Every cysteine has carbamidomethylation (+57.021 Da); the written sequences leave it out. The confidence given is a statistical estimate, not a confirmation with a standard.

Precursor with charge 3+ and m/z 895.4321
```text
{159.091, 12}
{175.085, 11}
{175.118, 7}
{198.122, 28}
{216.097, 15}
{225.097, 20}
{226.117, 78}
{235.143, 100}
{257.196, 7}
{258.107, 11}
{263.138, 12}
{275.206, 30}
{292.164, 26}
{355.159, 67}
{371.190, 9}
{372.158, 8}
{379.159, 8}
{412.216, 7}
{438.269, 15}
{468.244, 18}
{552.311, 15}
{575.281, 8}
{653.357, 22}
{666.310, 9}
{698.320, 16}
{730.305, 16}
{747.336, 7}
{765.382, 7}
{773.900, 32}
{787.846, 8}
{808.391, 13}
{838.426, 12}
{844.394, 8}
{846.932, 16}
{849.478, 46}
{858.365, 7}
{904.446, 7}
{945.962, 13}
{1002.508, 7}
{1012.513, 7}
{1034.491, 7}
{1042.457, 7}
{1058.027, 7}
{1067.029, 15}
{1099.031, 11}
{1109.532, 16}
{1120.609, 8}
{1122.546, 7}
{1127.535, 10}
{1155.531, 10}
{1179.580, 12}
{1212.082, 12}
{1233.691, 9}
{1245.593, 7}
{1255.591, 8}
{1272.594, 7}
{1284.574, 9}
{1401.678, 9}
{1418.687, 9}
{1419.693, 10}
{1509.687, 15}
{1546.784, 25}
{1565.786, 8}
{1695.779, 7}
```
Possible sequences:
  YVPQELM(+15.99)DQW(+15.99)ELRDPVTNYKK, probability 0.70
Ions assigned:
159.091 → W immonium
235.143 → a2
257.196 → y2-H2O
263.138 → b2
275.206 → y2
355.159 → int PQE
371.190 → int QEL
379.159 → int TNY
412.216 → int PVTN
438.269 → y3
468.244 → int PQEL
552.311 → y4
575.281 → int PVTNY
653.357 → y5
730.305 → int PQELM(+15.99)D
773.900 → y12-H2O 2+
838.426 → y13-NH3 2+
846.932 → y13 2+
849.478 → y7
904.446 → y14 2+
1067.029 → y17-CH4SO 2+
1099.031 → y17 2+
1120.609 → y9
1233.691 → y10
1546.784 → y12-H2O

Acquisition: Species sampled: Flavobacterium johnsoniae UW101. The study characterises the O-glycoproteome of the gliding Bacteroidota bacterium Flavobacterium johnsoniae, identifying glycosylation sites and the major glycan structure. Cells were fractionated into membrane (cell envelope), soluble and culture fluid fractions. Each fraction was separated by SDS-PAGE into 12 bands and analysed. Conditions of this sample: strain: UW101; material: soluble fraction; extract: SDS-PAGE gel bands, trypsin digest. Proteolytic enzyme: trypsin. Measurements were performed with Orbitrap Fusion Lumos as the instrument.